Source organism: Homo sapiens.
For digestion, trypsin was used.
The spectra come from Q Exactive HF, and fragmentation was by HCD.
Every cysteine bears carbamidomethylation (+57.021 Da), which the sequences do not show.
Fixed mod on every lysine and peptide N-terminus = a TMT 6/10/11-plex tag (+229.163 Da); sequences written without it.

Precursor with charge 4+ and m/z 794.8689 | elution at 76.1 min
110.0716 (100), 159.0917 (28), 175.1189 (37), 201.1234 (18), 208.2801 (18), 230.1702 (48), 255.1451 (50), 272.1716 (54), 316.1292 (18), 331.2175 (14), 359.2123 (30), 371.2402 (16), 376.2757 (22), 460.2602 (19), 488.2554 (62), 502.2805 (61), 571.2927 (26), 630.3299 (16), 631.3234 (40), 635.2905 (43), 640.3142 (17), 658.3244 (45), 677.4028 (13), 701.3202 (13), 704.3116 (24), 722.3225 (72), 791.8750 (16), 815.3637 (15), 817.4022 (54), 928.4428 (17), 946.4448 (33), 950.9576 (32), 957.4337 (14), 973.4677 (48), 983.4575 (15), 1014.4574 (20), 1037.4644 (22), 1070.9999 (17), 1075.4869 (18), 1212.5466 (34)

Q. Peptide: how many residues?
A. Length: 24 residues.

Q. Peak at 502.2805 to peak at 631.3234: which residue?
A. The residue mass of glutamate (E) is 129.0426, which matches the gap of 129.0429.

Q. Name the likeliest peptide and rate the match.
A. EEM[Oxidation]SLSDLNSQDRVDHEEWEMVPR
Assignment confidence: 99%
Next best: none found

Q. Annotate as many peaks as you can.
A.
110.0716  imm H
159.0917  imm W
175.1189  y1
201.1234  int SL
230.1702  whole tag
255.1451  y2-NH3
272.1716  y2
316.1292  int EW
331.2175  a1
359.2123  b1
371.2402  y3
460.2602  a2
488.2554  b2
502.2805  y4
571.2927  b3-CH4SO
631.3234  y5
635.2905  b3
658.3244  b4-CH4SO
701.3202  b16(3+)
704.3116  b4-H2O
722.3225  b4
791.8750  y12(2+)
817.4022  y6
928.4428  y7-H2O
946.4448  y7
973.4677  b7-CH4SO
1037.4644  b7
1075.4869  y8
1212.5466  y9

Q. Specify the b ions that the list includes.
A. b1, b2, b3, b4, b7 and b16.

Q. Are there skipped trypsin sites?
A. Missed cleavage count: 1; located after R13.